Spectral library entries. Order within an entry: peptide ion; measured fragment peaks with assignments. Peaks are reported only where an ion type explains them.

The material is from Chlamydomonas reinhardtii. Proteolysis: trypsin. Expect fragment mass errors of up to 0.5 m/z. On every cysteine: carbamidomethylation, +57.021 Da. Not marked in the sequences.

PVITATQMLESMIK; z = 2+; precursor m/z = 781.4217
478.3[29%] y4
711.3[41%] b7
720.5[47%] y6
772.3[100%] p-H2O++
851.5[33%] y7
979.5[27%] y8
1080.5[65%] y9
1081.6[53%] y9 13C
1084.6[35%] b10
1151.6[26%] y10
1252.6[66%] y11
1253.6[45%] y11 13C
1365.7[41%] y12
1366.7[31%] y12 13C
Conf.: secure, 99%